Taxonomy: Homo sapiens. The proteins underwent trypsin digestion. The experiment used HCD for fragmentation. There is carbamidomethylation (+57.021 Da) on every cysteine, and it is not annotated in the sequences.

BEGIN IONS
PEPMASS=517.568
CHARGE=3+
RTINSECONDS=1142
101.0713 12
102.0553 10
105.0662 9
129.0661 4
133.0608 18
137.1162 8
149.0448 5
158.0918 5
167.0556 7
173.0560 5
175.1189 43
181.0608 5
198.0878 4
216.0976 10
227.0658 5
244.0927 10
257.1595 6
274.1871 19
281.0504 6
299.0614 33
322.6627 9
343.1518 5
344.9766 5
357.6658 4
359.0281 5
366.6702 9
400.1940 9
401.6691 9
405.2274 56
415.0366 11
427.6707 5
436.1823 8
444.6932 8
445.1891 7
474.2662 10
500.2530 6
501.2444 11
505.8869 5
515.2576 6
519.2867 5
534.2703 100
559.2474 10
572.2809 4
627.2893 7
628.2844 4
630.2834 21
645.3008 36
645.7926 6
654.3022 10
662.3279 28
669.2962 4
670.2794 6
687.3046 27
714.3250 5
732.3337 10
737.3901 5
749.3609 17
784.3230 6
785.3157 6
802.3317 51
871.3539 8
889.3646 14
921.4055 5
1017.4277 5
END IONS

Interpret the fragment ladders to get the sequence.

The precursor at m/z 517.568 with charge 3+ has a neutral mass of 1549.682 Da.

For the y series, read from the C-terminus and start from water plus a proton (19.018):
y1 175.1189: +156.1011 = R
y2 274.1871: +99.0682 = V
y3 405.2274: +131.0403 = M
y4 534.2703: +129.0429 = E
y5 662.3279: +128.0576 = Q
y6 749.3609: +87.0330 = S
y8 921.4055: +172.0446 = a gap consistent with D + G
End of the y ladder to MH+: 629.28 = a gap (residues unknown)

b ladder from the N-terminus, baseline proton = 1.007:
b2 244.0927: +243.0854 = a gap consistent with D + Q, or E + N, or G + W
b3 400.1940: +156.1013 = R
b4 501.2444: +101.0504 = T
b5 630.2834: +129.0390 = E
b6 687.3046: +57.0212 = G
b7 802.3317: +115.0271 = D
b8 889.3646: +87.0329 = S
b9 1017.4277: +128.0631 = Q

That gives [243.0854]RTEGDSQEMVR; these steps do not settle the rest.

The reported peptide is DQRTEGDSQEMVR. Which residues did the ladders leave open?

243.0854 Da is DQ, whose residues add up to 243.086.
Total: 1549.679 Da calculated, 1549.682 Da from the precursor.

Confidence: confident
Ion assignments: 175.1189 [y(1)+] | 274.1871 [y(2)+] | 405.2274 [y(3)+] | 534.2703 [y(4)+] | 662.3279 [y(5)+] | 749.3609 [y(6)+] | 921.4055 [y(8)+] | 654.3022 [y(11)++] | 244.0927 [b(2)+] | 400.1940 [b(3)+] | 501.2444 [b(4)+] | 630.2834 [b(5)+] | 687.3046 [b(6)+] | 802.3317 [b(7)+] | 401.6691 [b(7)++] | 889.3646 [b(8)+] | 445.1891 [b(8)++] | 1017.4277 [b(9)+] | 158.0918 [y(1)-NH3+] | 257.1595 [y(2)-NH3+] | 645.3008 [y(5)-NH3+] | 322.6627 [y(5)-H2O++] | 732.3337 [y(6)-NH3+] | 366.6702 [y(6)-NH3++] | 645.7926 [y(11)-NH3++] | 227.0658 [b(2)-NH3+] | 669.2962 [b(6)-H2O+] | 670.2794 [b(6)-NH3+] | 784.3230 [b(7)-H2O+] | 871.3539 [b(8)-H2O+] | 436.1823 [b(8)-H2O++] | 216.0976 [a(2)+] | 173.0560 [internal GD] | 515.2576 [internal QRTE] | 101.0713 [immonium Q] | 102.0553 [immonium E]